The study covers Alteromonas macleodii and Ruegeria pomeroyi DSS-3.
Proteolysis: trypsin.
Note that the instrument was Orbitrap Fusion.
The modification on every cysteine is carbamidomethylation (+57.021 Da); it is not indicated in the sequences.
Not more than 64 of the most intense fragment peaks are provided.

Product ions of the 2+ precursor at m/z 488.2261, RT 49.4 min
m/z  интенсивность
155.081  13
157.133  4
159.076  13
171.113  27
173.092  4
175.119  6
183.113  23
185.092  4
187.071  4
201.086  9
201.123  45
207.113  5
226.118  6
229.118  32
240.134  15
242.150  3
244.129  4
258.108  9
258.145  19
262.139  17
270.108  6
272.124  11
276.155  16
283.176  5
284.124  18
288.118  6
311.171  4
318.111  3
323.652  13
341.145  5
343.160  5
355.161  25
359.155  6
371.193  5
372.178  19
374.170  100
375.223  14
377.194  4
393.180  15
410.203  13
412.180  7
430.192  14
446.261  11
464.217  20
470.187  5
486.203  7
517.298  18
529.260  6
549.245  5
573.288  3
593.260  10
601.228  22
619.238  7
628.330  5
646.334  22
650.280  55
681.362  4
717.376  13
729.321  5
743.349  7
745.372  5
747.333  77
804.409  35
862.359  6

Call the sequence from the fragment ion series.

For precursor m/z 488.2261 and charge 2+: neutral mass 974.438 Da.

y ladder from the C-terminus, baseline water + proton = 19.018:
y2 262.139: +243.121 = tentatively D + K, or R + S, order unknown
y3 393.180: +131.041 = M
y4 464.217: +71.037 = A
y5 593.260: +129.043 = E
y6 650.280: +57.020 = G
y7 747.333: +97.053 = P
y8 862.359: +115.026 = D
From the last y ion up to MH+: 113.09 = L/I

Result: LDPGEAM<gap 243.121>, incomplete where a mass is shown. L = Leu or Ile.

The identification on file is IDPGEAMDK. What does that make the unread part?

243.121 = DK (calculated 243.122)
Whole peptide: calculated 974.438 Da, measured 974.438.

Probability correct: 0.99
Explained peaks:
155.081,internal PG
159.076,internal GE-CO
173.092,internal EA-CO
187.071,internal GE
201.086,internal EA
201.123,a2
229.118,b2
244.129,y2-H2O
258.108,internal GEA
262.139,y2
270.108,internal DPG
284.124,internal PGE
318.111,internal AMD
355.161,internal PGEA
374.170,y7++
393.180,y3
464.217,y4
486.203,internal PGEAM
593.260,y5
601.228,internal PGEAMD
650.280,y6
729.321,y7-H2O
747.333,y7
862.359,y8
Probably co-isolated: GLSAEAAVEK [z=2] - b2 171.113, b3 258.145, y2 276.155, y3 375.223, y4 446.261, y5 517.298, b6 529.260, y7 717.376, y8 804.409